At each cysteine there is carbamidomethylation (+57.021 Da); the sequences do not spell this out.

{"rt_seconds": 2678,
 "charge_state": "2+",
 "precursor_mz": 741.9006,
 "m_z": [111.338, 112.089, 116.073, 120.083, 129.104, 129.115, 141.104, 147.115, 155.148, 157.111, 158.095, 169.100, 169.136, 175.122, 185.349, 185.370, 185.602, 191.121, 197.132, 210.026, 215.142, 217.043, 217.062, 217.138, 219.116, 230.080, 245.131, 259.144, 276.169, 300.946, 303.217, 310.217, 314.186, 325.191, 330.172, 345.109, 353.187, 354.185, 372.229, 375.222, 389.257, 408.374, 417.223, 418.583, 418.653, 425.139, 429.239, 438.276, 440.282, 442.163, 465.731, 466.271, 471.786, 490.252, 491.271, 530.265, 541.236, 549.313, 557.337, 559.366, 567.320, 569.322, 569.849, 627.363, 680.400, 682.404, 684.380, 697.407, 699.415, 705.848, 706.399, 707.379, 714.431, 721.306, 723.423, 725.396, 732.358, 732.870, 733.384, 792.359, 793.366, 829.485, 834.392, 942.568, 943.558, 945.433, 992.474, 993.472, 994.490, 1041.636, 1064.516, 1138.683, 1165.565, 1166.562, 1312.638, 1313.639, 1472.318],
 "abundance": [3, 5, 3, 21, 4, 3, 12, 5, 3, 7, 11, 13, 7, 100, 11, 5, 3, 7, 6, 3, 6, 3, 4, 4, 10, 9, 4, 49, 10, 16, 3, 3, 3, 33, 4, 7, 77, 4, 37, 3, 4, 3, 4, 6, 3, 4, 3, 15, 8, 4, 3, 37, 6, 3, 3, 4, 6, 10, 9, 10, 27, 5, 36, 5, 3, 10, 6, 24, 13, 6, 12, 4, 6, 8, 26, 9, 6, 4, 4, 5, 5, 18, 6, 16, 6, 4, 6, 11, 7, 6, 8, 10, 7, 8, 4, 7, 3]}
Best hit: DNDPVLFLEHKR [confident, 99%]
PTMs: none
Elemental formula: C66H103N19O20
Mass error: +16.2 ppm
Intensity explained: 32%
Backbone bonds with an ion: 11 of 11
Protein: Alpha-ketoacid dehydrogenase subunit beta (CNY62_01965, A0A1D2K762)
Location: 164-175
Measured neutral mass: 1481.787 Da
Ions assigned: y1 at 175.122, y9^2 at 569.849, imm F at 120.083, y6 at 829.485, y7 at 942.568, PVLFLE internal at 699.415, y1-NH3 at 158.095, y9 at 1138.683, y5 at 682.404, b2 at 230.080, y3 at 440.282, y1-H2O at 157.111, b3 at 345.109, y7^2 at 471.786, b5 at 541.236, y8 at 1041.636, y11^2 at 684.380, y4 at 569.322, imm R-NH3 at 112.089, y10^2 at 627.363, b4 at 442.163, prec-NH3^2 at 733.384, b4-NH3 at 425.139, y2 at 303.217, imm R at 129.115, PVL internal at 310.217

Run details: Recorded for this sample: material: bacterial cells; medium: meat simulation medium; time: exponential growth phase. Proteolysis: trypsin. Instrument: Q Exactive HF-X (fragmentation by HCD).